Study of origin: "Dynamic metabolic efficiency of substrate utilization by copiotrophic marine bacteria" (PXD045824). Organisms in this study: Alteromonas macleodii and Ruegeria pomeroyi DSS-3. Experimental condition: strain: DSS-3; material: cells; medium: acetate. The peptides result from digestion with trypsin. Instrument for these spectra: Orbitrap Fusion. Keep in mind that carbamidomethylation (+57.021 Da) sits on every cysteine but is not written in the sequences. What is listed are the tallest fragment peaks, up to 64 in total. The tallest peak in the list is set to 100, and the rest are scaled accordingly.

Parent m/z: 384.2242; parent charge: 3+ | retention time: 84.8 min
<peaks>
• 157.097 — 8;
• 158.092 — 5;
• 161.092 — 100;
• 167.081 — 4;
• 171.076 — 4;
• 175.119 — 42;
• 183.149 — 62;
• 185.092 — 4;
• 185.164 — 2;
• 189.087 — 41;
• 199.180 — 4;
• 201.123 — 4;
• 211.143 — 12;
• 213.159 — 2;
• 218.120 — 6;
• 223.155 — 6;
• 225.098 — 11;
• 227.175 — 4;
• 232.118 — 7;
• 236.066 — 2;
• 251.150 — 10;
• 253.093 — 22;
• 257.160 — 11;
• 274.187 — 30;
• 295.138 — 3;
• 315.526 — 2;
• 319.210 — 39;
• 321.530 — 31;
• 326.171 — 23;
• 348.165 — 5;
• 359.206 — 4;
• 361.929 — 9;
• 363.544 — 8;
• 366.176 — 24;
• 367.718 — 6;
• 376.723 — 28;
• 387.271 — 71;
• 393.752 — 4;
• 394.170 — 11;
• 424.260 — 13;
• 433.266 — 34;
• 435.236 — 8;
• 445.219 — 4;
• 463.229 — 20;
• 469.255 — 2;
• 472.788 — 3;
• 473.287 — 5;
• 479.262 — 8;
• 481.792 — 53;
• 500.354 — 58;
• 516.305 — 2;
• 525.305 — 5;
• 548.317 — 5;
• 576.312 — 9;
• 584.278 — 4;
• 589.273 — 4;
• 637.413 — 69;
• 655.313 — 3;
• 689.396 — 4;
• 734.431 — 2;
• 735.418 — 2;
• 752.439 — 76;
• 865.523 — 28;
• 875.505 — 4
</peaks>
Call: TSPLDHLIVR - 99%
Formula: C51H87N15O15 | Error: +0.1 ppm | Bond coverage: 9 of 9 | Source protein: Transcriptional regulator, GntR family (SPO1553, Q5LT61) | Position in protein: 100-109 | Protein's organism: Ruegeria pomeroyi | Precursor neutral mass: 1149.651 Da
Peak assignments:
161.092,a2
752.439,y6
387.271,y3
637.413,y5
183.149,int PL-CO
500.354,y4
481.792,y8^2
175.119,y1
189.087,b2
319.210,y5^2
433.266,y7^2
321.530,y8^3
274.187,y2
376.723,y6^2
865.523,y7
366.176,int LDH
326.171,int PLD
253.093,int DH
463.229,int PLDH
424.260,y7-H2O^2
211.143,int PL
225.098,int DH-CO
257.160,y2-NH3
251.150,int HL
576.312,int PLDHL
479.262,int LDHL
157.097,int SP-CO
367.718,y6-H2O^2
223.155,int HL-CO
158.092,y1-NH3
525.305,y9^2
199.180,int LI-CO
689.396,int PLDHLI
167.081,int SP-H2O
171.076,b2-H2O
227.175,int LI
185.092,int SP
472.788,y8-H2O^2
516.305,y9-H2O^2
734.431,y6-H2O
185.164,int IV-CO
213.159,int IV
735.418,y6-NH3